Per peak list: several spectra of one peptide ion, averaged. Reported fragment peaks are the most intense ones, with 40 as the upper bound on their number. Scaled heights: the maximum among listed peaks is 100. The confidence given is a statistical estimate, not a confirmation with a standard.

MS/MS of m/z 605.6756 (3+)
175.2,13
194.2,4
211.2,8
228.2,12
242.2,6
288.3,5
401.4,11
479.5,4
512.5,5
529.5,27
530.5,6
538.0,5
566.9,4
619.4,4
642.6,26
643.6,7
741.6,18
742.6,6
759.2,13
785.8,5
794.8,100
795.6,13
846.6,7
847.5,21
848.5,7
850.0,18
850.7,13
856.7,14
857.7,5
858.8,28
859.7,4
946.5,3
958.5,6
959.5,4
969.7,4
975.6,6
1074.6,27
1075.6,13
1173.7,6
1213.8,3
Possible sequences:
1. VQAFRDELDVLQLIR - firm, 99%
Elemental formula: C81H135N23O24; Cleavages seen: 12 of 14; Stretches of unproven order: F4-R5, D6-E7
Identified fragments: 794.8 is y13++, 858.8 is y14++, 1074.6 is b9, 529.5 is y4, 642.6 is y5, 741.6 is y6, 856.7 is y7, 759.2 is y12++, 175.2 is y1, 1075.6 is b9 M+1, 228.2 is b2, 401.4 is y3, 211.2 is b2-NH3, 846.6 is b7, 643.6 is y5 M+1, 742.6 is y6 M+1, 530.5 is y4 M+1, 1173.7 is b10, 857.7 is y7 M+1, 512.5 is y4-NH3, 538.0 is b9++, 288.3 is y2, 969.7 is y8, 1213.8 is y10

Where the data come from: Derived from Zea mays. Fragmentation was done with HCD. Fragment masses are of low resolution, good to about 0.5 m/z.